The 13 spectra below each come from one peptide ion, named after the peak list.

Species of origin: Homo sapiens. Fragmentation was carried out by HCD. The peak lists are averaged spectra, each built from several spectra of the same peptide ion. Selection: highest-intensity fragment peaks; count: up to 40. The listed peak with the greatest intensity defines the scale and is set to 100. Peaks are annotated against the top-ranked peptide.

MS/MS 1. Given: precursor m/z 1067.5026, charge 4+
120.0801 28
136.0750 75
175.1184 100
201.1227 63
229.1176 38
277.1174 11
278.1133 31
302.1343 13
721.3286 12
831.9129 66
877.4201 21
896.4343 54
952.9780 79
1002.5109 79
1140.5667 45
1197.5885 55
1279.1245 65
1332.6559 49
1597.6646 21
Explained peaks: 120.0801 -> imm. F, 136.0750 -> imm. Y, 175.1184 -> y1, 201.1227 -> a2, 229.1176 -> b2, 277.1174 -> int(FE), 278.1133 -> int(YN), 302.1343 -> int(TEA), 721.3286 -> y6, 831.9129 -> y16++, 877.4201 -> y8, 896.4343 -> y17++, 952.9780 -> y18++, 1002.5109 -> y19++, 1140.5667 -> y21++, 1197.5885 -> y22++, 1279.1245 -> y23++, 1332.6559 -> y13, 1597.6646 -> b14
Plausible peptides:
- VEDENDNHPVFTEAIYNFEVLESSRPGTTVGVVC[Carbamidomethyl]ATDR | highly likely, 90%
Mods: carbamidomethylation on C34
From protein: Desmocollin-3 (DSC3, Q14574)
Protein positions: 233-270
Residues whose order the peaks leave open: V1-E2, D3-A14, F18-E19, S23-R25, P26-V30, G31-V32, V33-D37

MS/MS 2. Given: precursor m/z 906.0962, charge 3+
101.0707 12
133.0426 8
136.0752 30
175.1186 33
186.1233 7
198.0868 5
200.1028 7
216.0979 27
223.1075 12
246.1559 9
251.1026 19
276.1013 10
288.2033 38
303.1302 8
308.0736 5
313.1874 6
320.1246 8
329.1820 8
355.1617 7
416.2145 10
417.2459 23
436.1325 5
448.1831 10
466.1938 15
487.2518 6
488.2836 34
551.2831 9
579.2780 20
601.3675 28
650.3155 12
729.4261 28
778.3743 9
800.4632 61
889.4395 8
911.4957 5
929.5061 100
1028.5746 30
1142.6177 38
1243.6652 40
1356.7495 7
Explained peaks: 101.0707 -> imm. Q, 133.0426 -> imm. C(cam), 136.0752 -> imm. Y, 175.1186 -> y1, 198.0868 -> int(SQ-H2O), 200.1028 -> int(AQ), 216.0979 -> int(SQ), 223.1075 -> a2, 251.1026 -> b2, 276.1013 -> int(QM[Oxidation]), 288.2033 -> y2, 303.1302 -> int(SSQ), 308.0736 -> int(C[Carbamidomethyl]M[Oxidation]), 313.1874 -> int(QLA), 320.1246 -> b3-H2O, 329.1820 -> int(SQL), 416.2145 -> int(SSQL), 417.2459 -> y3, 436.1325 -> int(M[Oxidation]QC[Carbamidomethyl]), 448.1831 -> b4-H2O, 466.1938 -> b4, 488.2836 -> y4, 551.2831 -> a5, 579.2780 -> b5, 601.3675 -> y5, 650.3155 -> b6, 729.4261 -> y6, 778.3743 -> b7, 800.4632 -> y7, 911.4957 -> y8-H2O, 929.5061 -> y8, 1028.5746 -> y9, 1142.6177 -> y10, 1243.6652 -> y11, 1356.7495 -> y12
Plausible peptides:
- YSSQLAQM[Oxidation]QC[Carbamidomethyl]M[Oxidation]ITNVEAQLAEIR | almost certain, 99%
Mods: oxidation on M8, carbamidomethylation on C10 and oxidation on M11
Residues whose order the peaks leave open: Y1-S2, S3-Q4, M8-M11

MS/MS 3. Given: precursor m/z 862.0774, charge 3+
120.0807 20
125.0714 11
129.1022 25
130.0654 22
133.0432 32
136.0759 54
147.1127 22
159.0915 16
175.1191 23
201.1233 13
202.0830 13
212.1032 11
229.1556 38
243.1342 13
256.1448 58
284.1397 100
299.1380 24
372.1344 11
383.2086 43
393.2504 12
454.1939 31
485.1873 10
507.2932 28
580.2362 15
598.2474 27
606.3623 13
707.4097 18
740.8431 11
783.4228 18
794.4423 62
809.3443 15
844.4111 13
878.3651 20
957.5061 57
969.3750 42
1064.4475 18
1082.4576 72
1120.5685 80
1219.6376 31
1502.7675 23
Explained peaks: 120.0807 -> imm. F, 129.1022 -> y1-H2O, 133.0432 -> imm. C(cam), 136.0759 -> imm. Y, 147.1127 -> y1, 159.0915 -> imm. W, 201.1233 -> int(TV), 212.1032 -> int(PN), 229.1556 -> y2-NH3, 256.1448 -> int(PW-CO), 284.1397 -> int(PW), 299.1380 -> b4, 372.1344 -> int(PNC[Carbamidomethyl]), 383.2086 -> int(PWV), 393.2504 -> y3, 454.1939 -> int(PGPSD), 507.2932 -> y4, 580.2362 -> b7-H2O, 598.2474 -> b7, 606.3623 -> y5, 707.4097 -> y6, 794.4423 -> y7, 809.3443 -> b9, 957.5061 -> y8, 969.3750 -> b10, 1064.4475 -> b11-H2O, 1082.4576 -> b11, 1120.5685 -> y9, 1219.6376 -> y10, 1502.7675 -> y12
Plausible peptides:
- SGPGPSDPNC[Carbamidomethyl]IPWVYYSTVNFVK | almost certain, 99%
Mods: carbamidomethylation on C10
From protein: Ferroxidase HEPHL1 (HEPHL1, Q6MZM0)
Protein positions: 872-894
Residues whose order the peaks leave open: S1-G4, P5-D7, P8-N9, P12-W13, F21-V22

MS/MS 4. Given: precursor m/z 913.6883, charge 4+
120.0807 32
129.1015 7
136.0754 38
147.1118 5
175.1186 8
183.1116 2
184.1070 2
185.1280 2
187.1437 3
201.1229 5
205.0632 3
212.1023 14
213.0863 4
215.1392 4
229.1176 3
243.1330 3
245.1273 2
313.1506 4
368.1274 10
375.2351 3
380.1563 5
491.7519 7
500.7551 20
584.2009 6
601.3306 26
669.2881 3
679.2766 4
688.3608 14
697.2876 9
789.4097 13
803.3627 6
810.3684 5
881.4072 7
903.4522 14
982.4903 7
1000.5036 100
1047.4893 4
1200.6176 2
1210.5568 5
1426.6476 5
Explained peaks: 120.0807 -> imm. F, 136.0754 -> imm. Y, 175.1186 -> y1, 183.1116 -> int(SL-H2O), 184.1070 -> int(PN-CO), 185.1280 -> int(LA), 201.1229 -> int(SL), 205.0632 -> b2, 212.1023 -> int(PN), 213.0863 -> int(DP), 215.1392 -> int(EI-CO), 229.1176 -> int(DI), 243.1330 -> int(EI), 245.1273 -> y2-NH3, 313.1506 -> int(PNT), 368.1274 -> b3, 375.2351 -> y3, 491.7519 -> y9-H2O++, 500.7551 -> y9++, 584.2009 -> b5, 601.3306 -> y5, 669.2881 -> a6, 679.2766 -> b6-H2O, 688.3608 -> y6, 697.2876 -> b6, 789.4097 -> y7, 810.3684 -> b7, 881.4072 -> b8, 903.4522 -> y8, 982.4903 -> y9-H2O, 1000.5036 -> y9, 1200.6176 -> y11
Plausible peptides:
- M[Oxidation]GYTDILAVDPDEPVHGAPFYFSLPNTSPEISR | highly likely, 90%
Mods: oxidation on M1
From protein: Desmocollin-3 (DSC3, Q14574)
Protein positions: 589-621
Residues whose order the peaks leave open: M1-G2, T4-D5, V9-F22, S23-L24, P29-E30, I31-S32

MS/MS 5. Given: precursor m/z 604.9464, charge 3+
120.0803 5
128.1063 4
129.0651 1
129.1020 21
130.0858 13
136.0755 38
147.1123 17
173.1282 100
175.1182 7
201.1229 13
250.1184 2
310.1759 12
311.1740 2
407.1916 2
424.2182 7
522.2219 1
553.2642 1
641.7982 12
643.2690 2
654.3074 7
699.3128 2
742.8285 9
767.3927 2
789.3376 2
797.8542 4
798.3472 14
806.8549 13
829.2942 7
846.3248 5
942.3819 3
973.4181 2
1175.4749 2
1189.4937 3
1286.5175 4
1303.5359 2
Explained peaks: 129.1020 -> y1-H2O, 130.0858 -> y1-NH3, 136.0755 -> imm. Y, 147.1123 -> y1, 173.1282 -> a2, 201.1229 -> b2, 310.1759 -> y2, 311.1740 -> b3-H2O, 407.1916 -> y3-NH3, 424.2182 -> y3, 553.2642 -> y4, 641.7982 -> y10++, 654.3074 -> y5, 699.3128 -> y11++, 742.8285 -> y12++, 767.3927 -> y6, 797.8542 -> y13-H2O++, 806.8549 -> y13++
Plausible peptides:
- SIQSDERDDITENYK | almost certain, 99%
Mods: none
From protein: Protein-glutamine gamma-glutamyltransferase 5 (TGM5, O43548)
Protein positions: 431-445
Residues whose order the peaks leave open: S1-I2, E6-D9

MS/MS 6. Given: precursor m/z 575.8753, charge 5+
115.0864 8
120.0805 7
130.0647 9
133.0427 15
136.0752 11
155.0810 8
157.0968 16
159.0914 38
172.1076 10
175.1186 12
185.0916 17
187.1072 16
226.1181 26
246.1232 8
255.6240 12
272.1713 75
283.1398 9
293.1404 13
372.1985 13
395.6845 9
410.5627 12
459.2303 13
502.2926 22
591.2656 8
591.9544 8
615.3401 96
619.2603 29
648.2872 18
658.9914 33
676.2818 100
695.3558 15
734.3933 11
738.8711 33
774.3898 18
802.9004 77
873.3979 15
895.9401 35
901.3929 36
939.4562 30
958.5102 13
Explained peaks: 133.0427 -> imm. C(cam), 155.0810 -> int(GP), 157.0968 -> int(PS-CO), 159.0914 -> imm. W, 175.1186 -> y1, 185.0916 -> int(PS), 226.1181 -> int(PQ), 272.1713 -> y2, 283.1398 -> int(GPQ), 372.1985 -> b3, 410.5627 -> y10+++, 459.2303 -> b4, 502.2926 -> y8++, 591.2656 -> a5, 615.3401 -> y10++, 619.2603 -> b5, 648.2872 -> a6, 658.9914 -> y17+++, 676.2818 -> b6, 695.3558 -> y11++, 734.3933 -> y6, 738.8711 -> y12++, 774.3898 -> y13++, 802.9004 -> y14++, 873.3979 -> a8, 895.9401 -> y15++, 901.3929 -> b8, 939.4562 -> y16++
Plausible peptides:
- RSQSC[Carbamidomethyl]GPQPSWGASC[Carbamidomethyl]PELRPHVEPR | almost certain, 99%
Mods: carbamidomethylation on C5 and carbamidomethylation on C15
From protein: Keratinocyte proline-rich protein (KPRP, Q5T749)
Protein positions: 353-377
Residues whose order the peaks leave open: R1-Q3, P7-Q8, P16-E17, L18-R19, P20-E23

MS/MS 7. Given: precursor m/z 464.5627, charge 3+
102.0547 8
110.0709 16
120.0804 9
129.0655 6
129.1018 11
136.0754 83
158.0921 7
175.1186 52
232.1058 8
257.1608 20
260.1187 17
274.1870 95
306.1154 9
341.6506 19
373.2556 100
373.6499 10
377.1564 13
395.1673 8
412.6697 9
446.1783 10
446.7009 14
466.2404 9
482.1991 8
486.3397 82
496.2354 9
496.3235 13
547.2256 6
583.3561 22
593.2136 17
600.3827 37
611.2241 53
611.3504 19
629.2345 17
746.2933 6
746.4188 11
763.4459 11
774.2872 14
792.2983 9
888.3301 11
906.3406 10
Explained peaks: 102.0547 -> a1, 110.0709 -> imm. H, 136.0754 -> imm. Y, 158.0921 -> y1-NH3, 175.1186 -> y1, 257.1608 -> y2-NH3, 274.1870 -> y2, 306.1154 -> b5-H2O++, 373.2556 -> y3, 377.1564 -> b3-H2O, 395.1673 -> b3, 482.1991 -> b4, 486.3397 -> y4, 583.3561 -> y5-NH3, 600.3827 -> y5, 611.2241 -> b5-H2O, 629.2345 -> b5, 746.4188 -> y6-NH3, 763.4459 -> y6, 774.2872 -> b6-H2O, 792.2983 -> b6, 888.3301 -> b7-H2O, 906.3406 -> b7
Plausible peptides:
- EQHSM[Oxidation]YNLVVR | almost certain, 99%
Mods: oxidation on M5
From protein: Desmoglein-4 (DSG4, Q86SJ6)
Protein positions: 228-238
Residues whose order the peaks leave open: E1-H3

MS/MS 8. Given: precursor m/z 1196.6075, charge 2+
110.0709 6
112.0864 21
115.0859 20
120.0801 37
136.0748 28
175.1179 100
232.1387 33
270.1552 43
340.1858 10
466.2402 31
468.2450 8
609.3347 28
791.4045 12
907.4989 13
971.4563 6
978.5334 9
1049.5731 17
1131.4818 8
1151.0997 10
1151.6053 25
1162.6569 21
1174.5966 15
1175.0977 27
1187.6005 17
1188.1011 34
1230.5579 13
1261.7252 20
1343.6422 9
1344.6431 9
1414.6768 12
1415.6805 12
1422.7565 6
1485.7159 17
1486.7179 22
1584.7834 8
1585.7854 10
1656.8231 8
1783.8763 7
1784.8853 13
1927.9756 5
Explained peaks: 112.0864 -> imm. R-NH3, 120.0801 -> imm. F, 136.0748 -> imm. Y, 175.1179 -> y1, 232.1387 -> y2, 270.1552 -> b2, 340.1858 -> int(PLE), 466.2402 -> y4, 468.2450 -> int(PLEQ), 609.3347 -> b5, 791.4045 -> b7-NH3, 907.4989 -> b8, 971.4563 -> y8, 978.5334 -> b9, 1049.5731 -> b10, 1131.4818 -> y9, 1162.6569 -> b11, 1187.6005 -> precursor-H2O++, 1188.1011 -> precursor-NH3++, 1230.5579 -> y10, 1261.7252 -> b12, 1343.6422 -> y11, 1344.6431 -> y11 isotope, 1414.6768 -> y12, 1415.6805 -> y12 isotope, 1485.7159 -> y13, 1486.7179 -> y13 isotope, 1584.7834 -> y14, 1585.7854 -> y14 isotope, 1783.8763 -> y16, 1784.8853 -> y16 isotope
Plausible peptides:
- [Acetyl]-ARPLEQAVAAIVC[Carbamidomethyl]TFQEYAGR | almost certain, 99%
Mods: acetylation on the N-terminus and carbamidomethylation on C13
From protein: Protein S100-A3 (S100A3, P33764)
Protein positions: 2-22
Residues whose order the peaks leave open: A1-R2, P3-E5, Q6-A7, T14-E17, Y18-A19

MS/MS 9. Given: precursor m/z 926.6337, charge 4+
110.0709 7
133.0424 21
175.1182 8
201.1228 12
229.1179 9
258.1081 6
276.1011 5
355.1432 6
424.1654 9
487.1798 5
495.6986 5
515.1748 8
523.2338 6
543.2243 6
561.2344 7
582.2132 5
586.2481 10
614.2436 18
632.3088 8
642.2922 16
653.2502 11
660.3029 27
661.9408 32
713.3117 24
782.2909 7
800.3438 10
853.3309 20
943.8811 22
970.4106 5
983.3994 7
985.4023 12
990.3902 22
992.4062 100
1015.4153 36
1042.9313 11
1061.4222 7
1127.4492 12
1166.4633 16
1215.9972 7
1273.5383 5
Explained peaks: 110.0709 -> imm. H, 133.0424 -> imm. C(cam), 175.1182 -> y1, 201.1228 -> a2, 229.1179 -> b2, 355.1432 -> int(PPC[Carbamidomethyl]), 495.6986 -> y8++, 515.1748 -> int(PPC[Carbamidomethyl]C[Carbamidomethyl]), 582.2132 -> y4, 614.2436 -> int(PPC[Carbamidomethyl]C[Carbamidomethyl]V), 632.3088 -> a6, 642.2922 -> b6-H2O, 653.2502 -> y5, 660.3029 -> b6, 661.9408 -> y16+++, 713.3117 -> int(PPC[Carbamidomethyl]C[Carbamidomethyl]VV), 782.2909 -> y6, 853.3309 -> y7, 943.8811 -> y15++, 983.3994 -> y16-H2O++, 990.3902 -> y8, 992.4062 -> y16++, 1015.4153 -> y25+++, 1042.9313 -> y17++, 1127.4492 -> y9, 1166.4633 -> y19++, 1215.9972 -> y20++, 1273.5383 -> b11
Plausible peptides:
- VEGTC[Carbamidomethyl]LPPC[Carbamidomethyl]C[Carbamidomethyl]VVSC[Carbamidomethyl]TPPTC[Carbamidomethyl]C[Carbamidomethyl]QLHHAEASC[Carbamidomethyl]C[Carbamidomethyl]R | highly likely, 90%
Mods: carbamidomethylation on C5, carbamidomethylation on C9, carbamidomethylation on C10, carbamidomethylation on C14, carbamidomethylation on C19, carbamidomethylation on C20, carbamidomethylation on C29 and carbamidomethylation on C30
From protein: Keratin-associated protein 1-3 (KRTAP1-3, Q8IUG1)
Protein positions: 115-145
Residues whose order the peaks leave open: V1-E2, G3-L6, P7-V11, S13-C14, P17-L22, S28-C30

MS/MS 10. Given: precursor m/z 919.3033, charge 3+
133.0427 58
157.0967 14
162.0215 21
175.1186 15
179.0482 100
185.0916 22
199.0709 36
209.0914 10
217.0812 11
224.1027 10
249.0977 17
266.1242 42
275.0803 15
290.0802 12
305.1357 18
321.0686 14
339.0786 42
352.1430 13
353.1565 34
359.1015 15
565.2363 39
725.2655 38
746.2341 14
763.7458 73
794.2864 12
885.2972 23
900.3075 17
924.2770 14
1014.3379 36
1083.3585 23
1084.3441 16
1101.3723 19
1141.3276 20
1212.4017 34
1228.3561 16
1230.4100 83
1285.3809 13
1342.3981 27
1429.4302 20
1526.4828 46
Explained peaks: 133.0427 -> imm. C(cam), 157.0967 -> int(SP-CO), 179.0482 -> y1, 185.0916 -> int(SP), 199.0709 -> int(ES-H2O), 217.0812 -> int(ES), 249.0977 -> b2-NH3, 266.1242 -> b2, 275.0803 -> int(GGC[Carbamidomethyl]), 290.0802 -> int(C[Carbamidomethyl]E), 321.0686 -> y2-H2O, 339.0786 -> y2, 353.1565 -> b3, 565.2363 -> b5, 725.2655 -> b6, 746.2341 -> y7-H2O, 763.7458 -> y15++, 885.2972 -> b7, 924.2770 -> y8, 1014.3379 -> b8, 1083.3585 -> b9-H2O, 1084.3441 -> b9-H2O isotope, 1101.3723 -> b9, 1141.3276 -> y10, 1212.4017 -> b10-H2O, 1228.3561 -> y11, 1230.4100 -> b10, 1285.3809 -> y12, 1342.3981 -> y13, 1429.4302 -> y14, 1526.4828 -> y15
Plausible peptides:
- HQSPDC[Carbamidomethyl]C[Carbamidomethyl]ESEPSGGSGC[Carbamidomethyl]C[Carbamidomethyl]HSSGGC[Carbamidomethyl]C[Carbamidomethyl] | almost certain, 99%
Mods: carbamidomethylation on C6, carbamidomethylation on C7, carbamidomethylation on C17, carbamidomethylation on C18, carbamidomethylation on C24 and carbamidomethylation on C25
Residues whose order the peaks leave open: H1-Q2, P4-D5, G16-C17, C18-G23

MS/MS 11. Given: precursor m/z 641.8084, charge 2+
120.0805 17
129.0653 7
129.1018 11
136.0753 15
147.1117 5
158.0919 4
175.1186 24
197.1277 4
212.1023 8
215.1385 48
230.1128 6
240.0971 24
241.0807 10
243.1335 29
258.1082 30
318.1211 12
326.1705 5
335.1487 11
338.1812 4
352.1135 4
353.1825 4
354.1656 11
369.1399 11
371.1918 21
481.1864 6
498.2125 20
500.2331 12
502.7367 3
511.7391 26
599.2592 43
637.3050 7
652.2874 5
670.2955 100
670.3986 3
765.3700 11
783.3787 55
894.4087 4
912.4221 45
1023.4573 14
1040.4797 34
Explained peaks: 136.0753 -> imm. Y, 158.0919 -> y1-NH3, 175.1186 -> y1, 215.1385 -> a2, 230.1128 -> int(EQ-CO), 240.0971 -> int(EQ-H2O), 243.1335 -> b2, 258.1082 -> int(EQ), 318.1211 -> y2-NH3, 335.1487 -> y2, 353.1825 -> b3-H2O, 354.1656 -> b3-NH3, 371.1918 -> b3, 481.1864 -> y3-NH3, 498.2125 -> y3, 500.2331 -> b4, 511.7391 -> y8-H2O++, 599.2592 -> y4, 652.2874 -> y5-H2O, 670.2955 -> y5, 765.3700 -> y6-H2O, 783.3787 -> y6, 894.4087 -> y7-H2O, 912.4221 -> y7, 1023.4573 -> y8-NH3, 1040.4797 -> y8
Plausible peptides:
- LEQEIATYC[Carbamidomethyl]R | almost certain, 99%
Mods: carbamidomethylation on C9
Residues whose order the peaks leave open: L1-E2

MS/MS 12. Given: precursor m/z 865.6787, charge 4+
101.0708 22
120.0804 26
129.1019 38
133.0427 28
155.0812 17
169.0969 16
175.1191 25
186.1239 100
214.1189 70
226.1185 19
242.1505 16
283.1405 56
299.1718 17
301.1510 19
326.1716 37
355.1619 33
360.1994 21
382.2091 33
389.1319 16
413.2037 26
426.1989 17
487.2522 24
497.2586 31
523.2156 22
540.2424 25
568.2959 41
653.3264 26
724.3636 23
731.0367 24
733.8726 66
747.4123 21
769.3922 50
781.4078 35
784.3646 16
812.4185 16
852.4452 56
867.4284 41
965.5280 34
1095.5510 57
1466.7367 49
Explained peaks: 101.0708 -> imm. Q, 133.0427 -> imm. C(cam), 155.0812 -> int(PG), 169.0969 -> int(AP), 175.1191 -> y1, 186.1239 -> a2, 214.1189 -> b2, 226.1185 -> int(QP), 283.1405 -> b3-H2O, 299.1718 -> int(ANI), 301.1510 -> b3, 326.1716 -> int(PID), 355.1619 -> int(PGAE), 360.1994 -> y3, 382.2091 -> b4-H2O, 389.1319 -> int(PMC[Carbamidomethyl]), 413.2037 -> int(SPID), 426.1989 -> int(PGAEA), 487.2522 -> b5, 497.2586 -> y4, 540.2424 -> int(PGAEAN), 568.2959 -> y5, 733.8726 -> y13++, 769.3922 -> y14++, 781.4078 -> y7, 812.4185 -> b8, 852.4452 -> y8, 965.5280 -> y9, 1095.5510 -> y21++, 1466.7367 -> y13
Plausible peptides:
- NVSVSPIDIGC[Carbamidomethyl]QPGAEANIAPMC[Carbamidomethyl]LLANVAHANR | highly likely, 90%
Mods: carbamidomethylation on C11 and carbamidomethylation on C23
From protein: Keratin, type I cuticular Ha8 (KRT38, O76015)
Protein positions: 22-54
Residues whose order the peaks leave open: N1-V2, V4-S5, P6-D8, I9-Q12, P13-I19, P21-L24, N27-V28, A31-N32

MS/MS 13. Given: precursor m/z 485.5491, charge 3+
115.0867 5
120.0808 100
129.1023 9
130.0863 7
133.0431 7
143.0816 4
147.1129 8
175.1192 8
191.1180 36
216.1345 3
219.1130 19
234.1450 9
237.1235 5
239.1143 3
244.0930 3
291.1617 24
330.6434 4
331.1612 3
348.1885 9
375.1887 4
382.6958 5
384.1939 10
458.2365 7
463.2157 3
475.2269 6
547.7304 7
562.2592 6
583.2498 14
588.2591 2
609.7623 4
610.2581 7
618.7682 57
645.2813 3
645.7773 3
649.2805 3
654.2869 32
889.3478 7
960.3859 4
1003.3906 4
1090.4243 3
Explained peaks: 115.0867 -> int(AA-CO), 120.0808 -> imm. F, 129.1023 -> y1-H2O, 130.0863 -> y1-NH3, 133.0431 -> imm. C(cam), 143.0816 -> int(AA), 147.1129 -> y1, 191.1180 -> a2, 216.1345 -> y2-H2O, 219.1130 -> b2, 234.1450 -> y2, 331.1612 -> y3-NH3, 348.1885 -> y3, 463.2157 -> y4, 547.7304 -> y9++, 583.2498 -> y10++, 609.7623 -> y11-H2O++, 610.2581 -> y11-NH3++, 618.7682 -> y11++, 645.2813 -> y12-H2O++, 645.7773 -> y12-H2O++ isotope, 649.2805 -> y6, 654.2869 -> y12++, 1090.4243 -> b10-NH3
Plausible peptides:
- FAAAC[Carbamidomethyl]REGEDNSK | almost certain, 99%
Mods: carbamidomethylation on C5
Residues whose order the peaks leave open: C5-E7, G8-E9